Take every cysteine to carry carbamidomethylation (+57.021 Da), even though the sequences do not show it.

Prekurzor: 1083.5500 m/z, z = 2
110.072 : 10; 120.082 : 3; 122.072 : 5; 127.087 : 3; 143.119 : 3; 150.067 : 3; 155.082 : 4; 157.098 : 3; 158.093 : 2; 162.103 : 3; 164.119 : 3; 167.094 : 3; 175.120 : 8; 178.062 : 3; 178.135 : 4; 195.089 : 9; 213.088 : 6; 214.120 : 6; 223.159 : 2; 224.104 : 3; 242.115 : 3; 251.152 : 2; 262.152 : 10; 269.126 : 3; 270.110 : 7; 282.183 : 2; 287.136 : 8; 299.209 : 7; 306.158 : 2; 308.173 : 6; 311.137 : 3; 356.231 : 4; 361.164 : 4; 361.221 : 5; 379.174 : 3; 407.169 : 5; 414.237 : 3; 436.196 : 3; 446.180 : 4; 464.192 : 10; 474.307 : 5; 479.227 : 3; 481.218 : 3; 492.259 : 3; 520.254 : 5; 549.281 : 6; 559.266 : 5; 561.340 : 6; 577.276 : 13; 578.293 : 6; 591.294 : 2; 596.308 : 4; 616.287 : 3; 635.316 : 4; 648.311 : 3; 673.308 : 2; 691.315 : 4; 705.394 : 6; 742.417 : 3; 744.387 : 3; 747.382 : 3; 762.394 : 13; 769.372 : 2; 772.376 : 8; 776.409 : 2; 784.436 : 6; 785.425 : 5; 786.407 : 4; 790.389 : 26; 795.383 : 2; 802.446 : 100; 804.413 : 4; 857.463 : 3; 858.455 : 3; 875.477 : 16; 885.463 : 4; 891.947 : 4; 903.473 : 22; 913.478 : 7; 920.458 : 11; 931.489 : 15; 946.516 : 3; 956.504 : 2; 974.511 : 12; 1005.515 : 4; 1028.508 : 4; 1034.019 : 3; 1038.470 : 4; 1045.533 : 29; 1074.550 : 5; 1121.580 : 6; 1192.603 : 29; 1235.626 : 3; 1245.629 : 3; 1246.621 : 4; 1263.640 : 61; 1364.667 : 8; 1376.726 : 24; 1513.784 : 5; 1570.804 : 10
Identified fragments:
175.120  y1
262.152  y2
361.221  y3
474.307  y4
561.340  y5
705.394  y7
802.446  y8
931.489  y9
1045.533  y10
1192.603  y11
1263.640  y12
1376.726  y13
1513.784  y14
1570.804  y15
891.947  y17²⁺
920.458  y18²⁺
1005.515  y20²⁺
1034.019  y21²⁺
157.098  b2
214.120  b3
596.308  b7
790.389  b9
903.473  b10
974.511  b11
1121.580  b12
1235.626  b13
1364.667  b14
158.093  y1-NH3
784.436  y8-H2O
785.425  y8-NH3
913.478  y9-H2O
1028.508  y10-NH3
1245.629  y12-H2O
1246.621  y12-NH3
578.293  b7-H2O
635.316  b8-H2O
772.376  b9-H2O
885.463  b10-H2O
956.504  b11-H2O
762.394  a9
875.477  a10
946.516  a11
1074.550  precursor-H2O²⁺
127.087  internal GP-CO
155.082  internal GP
167.094  internal GH-CO
195.089  internal GH
213.088  internal PD
223.159  internal HI-CO
224.104  internal PGS-H2O
242.115  internal PGS
251.152  internal HI
270.110  internal GPD
308.173  internal GHI
407.169  internal PDGH
520.254  internal PDGHI
591.294  internal PDGHIA
110.072  imm H
120.082  imm F
Top candidate: VGGIGPDGHIAFNEPGSSLVSR
Certainty: highly likely
Elemental formula: C94H148N28O31; Calculated monoisotopic mass: 2165.0865 Da; Backbone bonds with an ion: 19 of 21

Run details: This one is from Homo sapiens. Dissociation method: HCD.